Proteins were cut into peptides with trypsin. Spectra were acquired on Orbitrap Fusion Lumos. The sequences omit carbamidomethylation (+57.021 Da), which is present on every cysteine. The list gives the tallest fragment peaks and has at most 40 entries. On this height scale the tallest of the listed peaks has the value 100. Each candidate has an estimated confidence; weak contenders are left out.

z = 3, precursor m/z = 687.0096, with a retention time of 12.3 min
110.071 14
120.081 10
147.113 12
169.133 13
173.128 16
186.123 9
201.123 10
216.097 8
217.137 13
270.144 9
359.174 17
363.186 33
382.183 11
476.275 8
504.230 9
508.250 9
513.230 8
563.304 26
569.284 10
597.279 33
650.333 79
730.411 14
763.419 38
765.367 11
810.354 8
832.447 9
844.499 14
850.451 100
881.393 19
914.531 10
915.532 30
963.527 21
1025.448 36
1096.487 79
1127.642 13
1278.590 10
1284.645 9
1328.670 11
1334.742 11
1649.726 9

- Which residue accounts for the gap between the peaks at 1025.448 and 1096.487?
  Observed difference: 71.039. Matching residue: alanine (A). Residue mass: 71.037.

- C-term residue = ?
  Lysine, symbol K.

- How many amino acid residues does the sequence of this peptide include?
  20 amino acid residues.

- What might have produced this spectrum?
  AGSPFHPAMEALSLSSLSEK
P(correct): 99%

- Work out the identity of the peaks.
  immonium H (110.071), immonium F (120.081), y1 (147.113), internal-LS-CO (173.128), internal-LS (201.123), b3 (216.097), y3 (363.186), y4 (476.275), b10^2 (513.230), y5 (563.304), a6 (569.284), b6 (597.279), y6 (650.333), y7 (763.419), b8 (765.367), y8-H2O (832.447), y8 (850.451), y9 (963.527), b10 (1025.448), b11 (1096.487), b13-H2O (1278.590)

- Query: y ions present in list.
  y1, y3, y4, y5, y6, y7, y8 and y9.

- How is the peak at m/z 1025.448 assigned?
  Identity of m/z 1025.448: b10 - the first 10 residues (AGSPFHPAME), charge 1+.

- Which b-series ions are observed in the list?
  b3, b6, b8, b10 and b11.

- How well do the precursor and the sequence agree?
  Theory gives m/z 687.0103; the error is then -1.1 ppm.